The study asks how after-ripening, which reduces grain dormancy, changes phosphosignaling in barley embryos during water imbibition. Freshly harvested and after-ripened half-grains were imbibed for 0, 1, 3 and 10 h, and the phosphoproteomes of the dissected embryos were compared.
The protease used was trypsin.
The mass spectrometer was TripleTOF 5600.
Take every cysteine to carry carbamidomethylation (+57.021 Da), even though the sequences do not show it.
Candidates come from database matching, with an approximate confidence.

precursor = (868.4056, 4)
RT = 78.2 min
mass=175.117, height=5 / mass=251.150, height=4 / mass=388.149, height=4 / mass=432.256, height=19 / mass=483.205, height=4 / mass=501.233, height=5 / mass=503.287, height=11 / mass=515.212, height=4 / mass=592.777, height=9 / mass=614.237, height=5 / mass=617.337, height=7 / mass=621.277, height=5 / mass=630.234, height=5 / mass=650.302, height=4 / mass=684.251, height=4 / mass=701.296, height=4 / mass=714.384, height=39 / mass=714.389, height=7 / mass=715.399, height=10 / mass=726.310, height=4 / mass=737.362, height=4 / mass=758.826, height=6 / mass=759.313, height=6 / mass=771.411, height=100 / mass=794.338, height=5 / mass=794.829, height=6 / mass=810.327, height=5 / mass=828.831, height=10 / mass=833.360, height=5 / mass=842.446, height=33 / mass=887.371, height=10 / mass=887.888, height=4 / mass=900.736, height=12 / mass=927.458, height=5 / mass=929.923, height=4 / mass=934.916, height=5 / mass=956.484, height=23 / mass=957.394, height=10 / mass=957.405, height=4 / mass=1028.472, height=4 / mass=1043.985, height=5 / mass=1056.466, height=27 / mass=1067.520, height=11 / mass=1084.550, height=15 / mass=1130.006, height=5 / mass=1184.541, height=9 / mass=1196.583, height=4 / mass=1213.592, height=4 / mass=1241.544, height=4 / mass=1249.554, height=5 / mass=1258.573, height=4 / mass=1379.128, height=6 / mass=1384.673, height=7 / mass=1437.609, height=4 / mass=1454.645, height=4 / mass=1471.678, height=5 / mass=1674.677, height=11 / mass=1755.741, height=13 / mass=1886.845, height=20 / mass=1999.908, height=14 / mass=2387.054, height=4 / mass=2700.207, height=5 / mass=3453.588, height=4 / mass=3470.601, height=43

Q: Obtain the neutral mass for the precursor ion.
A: Using (m/z − 1.00728) × 4, the mass is 3469.593 Da.

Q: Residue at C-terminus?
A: R = arginine.

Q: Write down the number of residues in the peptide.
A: Peptide length = 32 residues.

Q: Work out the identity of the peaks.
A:
y1 175.117
b2 251.150
SGNE internal 388.149
y4 432.256
y5 503.287
b9(2+) 592.777
y6 617.337
b10(2+) 621.277
b5 650.302
b11(2+) 701.296
y7 714.389
y8 771.411
b13(2+) 794.338
b6 810.327
b14-18(2+) 828.831
y9 842.446
b15(2+) 887.371
b24(3+) 900.736
b16-18(2+) 934.916
y10 956.484
b7 957.405
a8 1028.472
b18(2+) 1043.985
b8 1056.466
y11-17 1067.520
y11 1084.550
b9 1184.541
y12-17 1196.583
y12 1213.592
b10 1241.544
b22-17(2+) 1249.554
b25(2+) 1379.128
y14 1384.673
y15-17 1454.645
y15 1471.678
b14 1674.677
b15-18 1755.741
b16 1886.845
b17 1999.908
b21 2387.054
b24 2700.207
precursor 3470.601

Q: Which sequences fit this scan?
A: LHFHDCFVQGCDASVLLSGNEQNAGPNAGSLR 0.99

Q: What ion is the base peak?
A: The peak at m/z 771.411 is y8: the last 8 residues (GPNAGSLR), charge 1+.

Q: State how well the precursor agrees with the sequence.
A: The deviation from the calculated m/z of 868.4046 is +1.2 ppm.

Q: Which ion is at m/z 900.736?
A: m/z 900.736 is labelled b24(3+), which refers to the first 24 residues (LHFHDCFVQGCDASVLLSGNEQNA), charge 3+.